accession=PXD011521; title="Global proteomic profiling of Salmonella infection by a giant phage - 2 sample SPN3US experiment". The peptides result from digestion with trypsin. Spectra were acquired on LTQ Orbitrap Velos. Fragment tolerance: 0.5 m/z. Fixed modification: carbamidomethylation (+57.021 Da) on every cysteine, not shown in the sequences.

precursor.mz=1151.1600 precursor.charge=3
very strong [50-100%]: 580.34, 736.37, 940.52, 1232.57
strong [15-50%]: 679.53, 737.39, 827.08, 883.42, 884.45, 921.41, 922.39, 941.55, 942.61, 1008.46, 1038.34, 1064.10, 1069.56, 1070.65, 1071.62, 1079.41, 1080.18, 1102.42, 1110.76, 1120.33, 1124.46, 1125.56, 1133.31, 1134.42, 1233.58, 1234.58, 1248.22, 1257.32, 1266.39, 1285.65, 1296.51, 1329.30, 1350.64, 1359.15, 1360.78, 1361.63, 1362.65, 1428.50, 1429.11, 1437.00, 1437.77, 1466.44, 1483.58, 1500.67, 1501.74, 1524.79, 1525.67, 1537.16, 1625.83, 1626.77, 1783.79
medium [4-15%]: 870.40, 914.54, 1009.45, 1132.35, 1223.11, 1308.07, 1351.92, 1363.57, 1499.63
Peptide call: NDRDGAYESNGDGFGLSATYEYEGFGVGAAYAK - 99%
Molecular formula: C151H211N39O55 | Precursor error: -9.6 ppm | Explained intensity: 50% | Bonds covered: 15 of 32 | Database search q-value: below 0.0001 | Measured neutral mass: 3450.458 Da
What each peak is: [(580.34, "y6"), (679.53, "y7"), (736.37, "y8"), (737.39, "y8 M+1"), (883.42, "y9"), (884.45, "y9 M+1"), (921.41, "b8"), (940.52, "y10"), (941.55, "y10 M+1"), (1008.46, "b9"), (1009.45, "b9 M+1"), (1069.56, "y11"), (1079.41, "y21²⁺"), (1110.76, "b21²⁺"), (1232.57, "y12"), (1233.58, "y12 M+1"), (1266.39, "y25²⁺"), (1361.63, "y13"), (1362.65, "y13 M+1"), (1500.67, "b29²⁺"), (1524.79, "y14"), (1625.83, "y15"), (1626.77, "y15 M+1"), (1783.79, "y17")]